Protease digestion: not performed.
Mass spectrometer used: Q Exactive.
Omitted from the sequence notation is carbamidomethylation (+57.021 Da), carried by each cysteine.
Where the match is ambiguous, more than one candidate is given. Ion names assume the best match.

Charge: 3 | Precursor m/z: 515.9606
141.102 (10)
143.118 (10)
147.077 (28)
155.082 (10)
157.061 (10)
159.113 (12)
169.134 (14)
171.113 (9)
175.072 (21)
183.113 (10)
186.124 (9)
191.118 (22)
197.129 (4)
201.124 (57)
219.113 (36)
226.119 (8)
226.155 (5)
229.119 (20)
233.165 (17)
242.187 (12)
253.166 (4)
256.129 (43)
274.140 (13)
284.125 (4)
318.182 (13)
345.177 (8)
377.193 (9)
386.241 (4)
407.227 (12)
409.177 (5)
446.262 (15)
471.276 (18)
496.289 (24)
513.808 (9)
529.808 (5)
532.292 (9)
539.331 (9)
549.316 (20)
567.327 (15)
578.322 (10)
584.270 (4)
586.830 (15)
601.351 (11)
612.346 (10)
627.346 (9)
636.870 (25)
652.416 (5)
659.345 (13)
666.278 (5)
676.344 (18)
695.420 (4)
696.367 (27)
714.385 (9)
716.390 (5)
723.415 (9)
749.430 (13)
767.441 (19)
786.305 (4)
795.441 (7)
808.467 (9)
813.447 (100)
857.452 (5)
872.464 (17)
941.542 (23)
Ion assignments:
m/z 446.262: y4
m/z 716.390: y7 +GVN
m/z 813.447: y8 +P
m/z 407.227: y8++
m/z 941.542: y9 +K
m/z 471.276: y9++
m/z 601.351: y11++ +FI
m/z 636.870: y12++ +A
m/z 175.072: b2 +SS
m/z 274.140: b3 +V
m/z 345.177: b4 +A
m/z 229.119: y2-H2O
m/z 795.441: y8-H2O
m/z 157.061: b2-H2O
m/z 256.129: b3-H2O
m/z 147.077: a2
m/z 318.182: int VAF
m/z 496.289: int PGVNK
m/z 567.327: int PGVNKA
Sequence: SSVAFIKPGVNKAEV
Assignment confidence: confident
Modified residues: none | Monoisotopic mass: 1544.8562 Da | Precursor error: +2.4 ppm | Bond coverage: 7 of 14 | Protein: SLAM family member 5 (Cd84, Q18PI6)